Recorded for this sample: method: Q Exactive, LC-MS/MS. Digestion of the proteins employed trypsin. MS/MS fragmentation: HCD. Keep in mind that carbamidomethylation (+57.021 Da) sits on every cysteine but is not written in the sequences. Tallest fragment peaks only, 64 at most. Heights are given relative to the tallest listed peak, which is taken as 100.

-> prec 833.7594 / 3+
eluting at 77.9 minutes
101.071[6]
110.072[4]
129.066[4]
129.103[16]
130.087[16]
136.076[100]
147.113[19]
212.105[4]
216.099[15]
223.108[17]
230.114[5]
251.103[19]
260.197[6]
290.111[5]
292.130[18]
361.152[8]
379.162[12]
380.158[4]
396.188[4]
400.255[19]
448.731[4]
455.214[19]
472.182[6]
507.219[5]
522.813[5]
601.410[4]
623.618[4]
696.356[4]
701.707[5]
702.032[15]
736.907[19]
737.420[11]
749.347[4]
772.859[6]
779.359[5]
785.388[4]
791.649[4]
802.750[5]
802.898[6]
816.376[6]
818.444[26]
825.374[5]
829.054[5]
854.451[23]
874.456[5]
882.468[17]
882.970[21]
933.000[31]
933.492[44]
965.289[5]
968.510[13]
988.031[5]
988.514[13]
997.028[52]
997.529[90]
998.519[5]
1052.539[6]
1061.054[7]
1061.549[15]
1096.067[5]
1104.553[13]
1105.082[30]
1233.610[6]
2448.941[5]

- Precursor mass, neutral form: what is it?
  Multiplying (m/z − 1.00728) by 3 gives a neutral mass of 2498.256 Da.

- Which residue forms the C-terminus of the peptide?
  The residue is lysine (K).

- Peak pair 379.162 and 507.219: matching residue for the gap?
  Gap: 128.057 | Match: glutamine (Q) | Residue mass: 128.059

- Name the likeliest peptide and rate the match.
  * AGYSQGATQYTQAQQTRQVTAIK (very high)

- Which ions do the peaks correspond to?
  147.113 (y1+ +K); 260.197 (y2+ +I); 522.813 (y9++); 736.907 (y13++); 818.444 (y14++ +Y); 882.468 (y15++ +Q); 933.000 (y16++ +T); 968.510 (y17++ +A); 997.028 (y18++ +G); 1061.054 (y19++ +Q); 129.066 (b2+ +AG); 292.130 (b3+ +Y); 379.162 (b4+ +S); 507.219 (b5+ +Q); 129.103 (y1-H2O+); 130.087 (y1-NH3+); 988.031 (y18-H2O++); 988.514 (y18-NH3++); 1052.539 (y19-NH3++); 1096.067 (y20-NH3++); 361.152 (b4-H2O+); 101.071 (a2+); 212.105 (TQ-H2O internal); 216.099 (SQ internal); 223.108 (YS-CO internal); 230.114 (TQ internal); 251.103 (YS internal); 136.076 (Imm-Y); 882.970 (y15++ iso1); 997.529 (y18++ iso1); 1061.549 (y19++ iso1)